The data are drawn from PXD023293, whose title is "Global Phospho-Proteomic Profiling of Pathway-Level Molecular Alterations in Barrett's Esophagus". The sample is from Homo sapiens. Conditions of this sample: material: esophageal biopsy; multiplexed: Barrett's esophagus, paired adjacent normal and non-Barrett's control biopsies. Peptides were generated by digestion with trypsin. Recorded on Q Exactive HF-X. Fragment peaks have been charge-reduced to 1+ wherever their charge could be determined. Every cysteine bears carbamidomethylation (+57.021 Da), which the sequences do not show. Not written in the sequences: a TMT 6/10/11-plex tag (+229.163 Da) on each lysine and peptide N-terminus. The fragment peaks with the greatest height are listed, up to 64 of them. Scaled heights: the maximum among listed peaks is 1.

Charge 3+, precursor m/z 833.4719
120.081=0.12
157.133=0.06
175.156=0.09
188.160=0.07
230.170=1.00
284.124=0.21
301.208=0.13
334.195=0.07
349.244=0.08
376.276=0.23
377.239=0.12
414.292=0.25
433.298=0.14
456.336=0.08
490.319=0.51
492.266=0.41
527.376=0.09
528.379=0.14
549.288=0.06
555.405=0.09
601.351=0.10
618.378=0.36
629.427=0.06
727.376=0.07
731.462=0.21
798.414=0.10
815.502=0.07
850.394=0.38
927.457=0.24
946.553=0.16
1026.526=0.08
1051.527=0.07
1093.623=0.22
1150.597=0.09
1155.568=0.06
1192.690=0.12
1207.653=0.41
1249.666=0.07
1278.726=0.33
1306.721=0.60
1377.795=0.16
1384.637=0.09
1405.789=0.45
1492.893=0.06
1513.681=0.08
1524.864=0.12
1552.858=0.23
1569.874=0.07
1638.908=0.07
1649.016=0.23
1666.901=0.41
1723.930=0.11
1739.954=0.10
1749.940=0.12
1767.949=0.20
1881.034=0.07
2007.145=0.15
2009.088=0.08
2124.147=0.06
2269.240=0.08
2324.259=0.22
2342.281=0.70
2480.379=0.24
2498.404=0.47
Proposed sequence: FDGWDKVVFNTLQGGK, almost certain, 99%
Modifications: only the fixed ones | Intensity explained: 68% | Backbone bonds with an ion: 14 of 15 | Observed mass: 2497.394 Da | Residues whose order the peaks leave open: W4-D5
Annotation:
120.08,imm F
230.17,cleaved tag
349.24,a1
376.28,y1
377.24,b1
433.30,y2
490.32,y3
492.27,b2
549.29,b3
601.35,y4-NH3
618.38,y4
731.46,y5
850.39,b5
946.55,y7
1093.62,y8
1192.69,y9
1207.65,b6
1278.73,a7
1306.72,b7
1377.80,a8
1405.79,b8
1524.86,a9
1552.86,b9
1638.91,a10
1649.02,y11
1666.90,b10
1739.95,a11
1749.94,b11-H2O
1767.95,b11
1881.03,b12
2007.15,y14
2009.09,b13
2498.40,p